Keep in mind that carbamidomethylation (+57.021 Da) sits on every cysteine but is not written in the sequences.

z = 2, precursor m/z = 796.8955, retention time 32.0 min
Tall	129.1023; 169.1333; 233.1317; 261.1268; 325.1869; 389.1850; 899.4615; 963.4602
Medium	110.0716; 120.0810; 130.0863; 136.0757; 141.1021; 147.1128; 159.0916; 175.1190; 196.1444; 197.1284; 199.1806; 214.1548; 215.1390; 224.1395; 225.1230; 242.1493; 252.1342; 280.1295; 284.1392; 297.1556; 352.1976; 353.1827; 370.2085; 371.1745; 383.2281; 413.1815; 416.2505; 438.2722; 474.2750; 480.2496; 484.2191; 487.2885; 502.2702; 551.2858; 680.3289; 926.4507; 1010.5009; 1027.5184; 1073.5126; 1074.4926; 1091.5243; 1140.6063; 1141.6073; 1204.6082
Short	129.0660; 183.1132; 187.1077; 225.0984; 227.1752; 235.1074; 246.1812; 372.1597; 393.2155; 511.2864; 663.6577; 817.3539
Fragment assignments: y1+ +K at 147.1128 | y2+ +V at 246.1812 | y3+ +M[Oxidation] at 393.2155 | y4+ +S at 480.2496 | y5+ +A at 551.2858 | y6+ +E at 680.3289 | y8+ +PW at 963.4602 | y9+ +Q at 1091.5243 | y10+ +I at 1204.6082 | b2+ +M[Oxidation]I at 261.1268 | b3+ +Q at 389.1850 | b4+ +I at 502.2702 | y1-H2O+ at 129.1023 | y1-NH3+ at 130.0863 | y4-CH4SO+ at 416.2505 | y5-CH4SO+ at 487.2885 | y8-CH4SO+ at 899.4615 | y9-CH4SO+ at 1027.5184 | y9-H2O+ at 1073.5126 | y9-NH3+ at 1074.4926 | y10-CH4SO+ at 1140.6063 | b2-CH4SO+ at 197.1284 | b3-CH4SO+ at 325.1869 | b3-H2O+ at 371.1745 | b3-NH3+ at 372.1597 | b4-CH4SO+ at 438.2722 | a2+ at 233.1317 | a4+ at 474.2750 | int. IQ-CO at 214.1548 | int. IQ at 242.1493 | int. PW at 284.1392 | int. QIQ at 370.2085 | int. PWE at 413.1815 | int. PWEA at 484.2191 | W immonium at 159.0916 | y10-CH4SO+ iso1 at 1141.6073
Ranking: {"M[Oxidation]IQIQPWEASM[Oxidation]VK": "near certain, 99%"}
Molecular formula: C70H113N17O21S2
Theoretical neutral mass: 1591.7738 Da
Explained intensity: 71%
Bond coverage: 10 of 12
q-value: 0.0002
Source protein: Ribosome-recycling factor (frr, C7GFX6)

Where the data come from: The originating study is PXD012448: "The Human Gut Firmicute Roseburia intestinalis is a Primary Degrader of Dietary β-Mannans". Taxonomy: Roseburia intestinalis L1-82. Conditions of this sample: strain: L1-82; genome: PRJNA30005; medium: YCFA with 0.5% acetylated galactoglucomannan; time: mid-exponential phase. Digestion was done with trypsin. The peptide ions were fragmented by HCD; the mass spectrometer was Q Exactive.